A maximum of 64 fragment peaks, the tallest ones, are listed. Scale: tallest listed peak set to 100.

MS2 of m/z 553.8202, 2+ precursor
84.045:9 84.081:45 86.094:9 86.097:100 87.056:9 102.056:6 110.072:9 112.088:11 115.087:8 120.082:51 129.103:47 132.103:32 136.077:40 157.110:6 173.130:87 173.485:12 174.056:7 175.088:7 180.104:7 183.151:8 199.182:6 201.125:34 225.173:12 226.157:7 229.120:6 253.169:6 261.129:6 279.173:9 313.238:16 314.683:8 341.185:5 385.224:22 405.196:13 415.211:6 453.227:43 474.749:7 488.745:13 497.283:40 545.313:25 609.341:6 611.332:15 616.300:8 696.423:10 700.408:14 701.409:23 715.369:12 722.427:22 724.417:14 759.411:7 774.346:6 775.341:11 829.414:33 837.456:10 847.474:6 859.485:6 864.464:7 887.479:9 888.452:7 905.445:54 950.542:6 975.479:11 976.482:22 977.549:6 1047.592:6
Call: RLDSRLYAL
Confidence in the match: very strong, 99%
Modified residues: none
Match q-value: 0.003
Source protein: Ubiquitin thioesterase ZRANB1 (ZRANB1, Q9UGI0)
Protein positions: 427-435
Organism: Homo sapiens
Measured neutral mass: 1105.626 Da
Order not fixed by the main ion series: S4-R5, L6-A8
Ions assigned:
- 132.103: y1+
- 722.427: y6+
- 837.456: y7+
- 950.542: y8+
- 385.224: b3+
- 314.683: b5++
- 253.169: b2-NH3+
- 611.332: b5-NH3+
- 724.417: b6-NH3+
- 887.479: b7-NH3+
- 545.313: prec-NH3++
- 86.097: imm L/I
- 112.088: imm R-NH3
- 136.077: imm Y

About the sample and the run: The sample is from Homo sapiens. Experimental condition: run type: fraction series; strain: SK-N-MC expressing HLA-A*02:01; material: cells; health: Ewing sarcoma; treatment: interferon gamma; dose: 100 IU/mL; time: 24 h; extract: HLA class I peptides (bb7.2 immunoprecipitation); fraction: 1. These peptides were analyzed without prior protease digestion. The fragmentation method was HCD, and the measurements were made on Orbitrap Fusion.